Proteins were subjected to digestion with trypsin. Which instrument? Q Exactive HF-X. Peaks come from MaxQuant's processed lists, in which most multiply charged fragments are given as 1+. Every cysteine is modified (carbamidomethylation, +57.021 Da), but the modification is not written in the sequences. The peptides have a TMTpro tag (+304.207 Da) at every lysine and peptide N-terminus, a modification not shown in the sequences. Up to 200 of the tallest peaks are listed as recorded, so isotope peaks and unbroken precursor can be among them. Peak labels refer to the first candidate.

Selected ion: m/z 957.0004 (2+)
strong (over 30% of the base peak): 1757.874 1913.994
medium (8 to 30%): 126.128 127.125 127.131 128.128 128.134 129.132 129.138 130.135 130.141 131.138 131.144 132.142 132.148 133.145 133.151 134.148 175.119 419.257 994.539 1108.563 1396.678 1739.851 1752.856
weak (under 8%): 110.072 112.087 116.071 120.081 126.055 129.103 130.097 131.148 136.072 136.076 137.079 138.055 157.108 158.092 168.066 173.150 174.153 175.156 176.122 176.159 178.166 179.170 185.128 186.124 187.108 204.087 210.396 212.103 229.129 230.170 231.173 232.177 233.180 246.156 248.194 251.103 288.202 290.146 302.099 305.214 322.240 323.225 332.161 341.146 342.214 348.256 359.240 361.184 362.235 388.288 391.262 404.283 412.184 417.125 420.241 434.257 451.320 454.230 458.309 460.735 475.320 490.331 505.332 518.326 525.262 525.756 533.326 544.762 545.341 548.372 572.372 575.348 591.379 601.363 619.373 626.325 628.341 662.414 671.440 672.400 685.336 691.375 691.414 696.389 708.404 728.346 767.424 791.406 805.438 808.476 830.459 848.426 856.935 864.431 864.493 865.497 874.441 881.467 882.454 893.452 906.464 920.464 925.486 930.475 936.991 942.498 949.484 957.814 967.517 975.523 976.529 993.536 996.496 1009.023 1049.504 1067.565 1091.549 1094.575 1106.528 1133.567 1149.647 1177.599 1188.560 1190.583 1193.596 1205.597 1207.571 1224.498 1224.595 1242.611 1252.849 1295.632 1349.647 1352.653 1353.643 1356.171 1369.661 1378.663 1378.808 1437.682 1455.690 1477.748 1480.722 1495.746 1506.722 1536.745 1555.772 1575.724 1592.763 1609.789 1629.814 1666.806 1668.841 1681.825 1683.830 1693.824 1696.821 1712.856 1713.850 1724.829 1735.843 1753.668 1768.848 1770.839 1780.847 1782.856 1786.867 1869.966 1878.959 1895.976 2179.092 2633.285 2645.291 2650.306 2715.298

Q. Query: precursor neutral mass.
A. (m/z − 1.00728) × 2 = 1911.986 Da.

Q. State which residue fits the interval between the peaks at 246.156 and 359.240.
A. The separation is 113.084, consistent with leucine or isoleucine (L/I) at residue mass 113.084.

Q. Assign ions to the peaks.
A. 175.119 [y1 +R]; 246.156 [y2 +A]; 359.240 [y3 +I]; 458.309 [y4 +V]; 545.341 [y5 +S]; 708.404 [y6 +Y]; 864.493 [y8 +GV]; 993.536 [y9 +E]; 1108.563 [y10 +D]; 419.257 [b1 +N]; 518.326 [b2 +V]; 619.373 [b3 +T]; 805.438 [b5 +AD]; 920.464 [b6 +D]; 1049.504 [b7 +E]; 1106.528 [b8 +G]; 1205.597 [b9 +V]; 1455.690 [b11 +YS]; 157.108 [y1-H2O]; 158.092 [y1-NH3]; 229.129 [y2-NH3]; 342.214 [y3-NH3]; 691.375 [y6-NH3]; 975.523 [y9-H2O]; 601.363 [b3-H2O]; 672.400 [b4-H2O]; 1188.560 [b9-NH3]; 1437.682 [b11-H2O]; 1536.745 [b12-H2O]; 391.262 [a1]; 490.331 [a2]; 591.379 [a3]; 1177.599 [a9]; 302.099 [internal-ADD]; 417.125 [internal-DDEG]; 112.087 [imm R-NH3]; 136.076 [imm Y]; 305.214 [cleaved tag]; 126.128 [reporter ion]; 127.125 [reporter ion]; 127.131 [reporter ion]; 128.128 [reporter ion]; 128.134 [reporter ion]; 129.132 [reporter ion]; 129.138 [reporter ion]; 130.135 [reporter ion]; 130.141 [reporter ion]; 131.138 [reporter ion]; 131.144 [reporter ion]; 131.148 [reporter ion]; 132.142 [reporter ion]; 132.148 [reporter ion]; 133.145 [reporter ion]; 133.151 [reporter ion]; 134.148 [reporter ion]; 137.079 [imm Y iso1]; 176.122 [y1 iso1]

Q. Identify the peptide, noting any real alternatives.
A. NVTADDEGVYSVIAR 0.99

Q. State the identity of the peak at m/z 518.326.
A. It is b2 at m/z 518.326: the first 2 residues (NV), charge 1+.

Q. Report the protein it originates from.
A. Titin (TTN, A0A9F5I8Y1), residues 8444 to 8458.

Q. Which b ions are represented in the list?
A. b1, b2, b3, b5, b6, b7, b8, b9 and b11.

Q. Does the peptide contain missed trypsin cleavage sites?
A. Zero.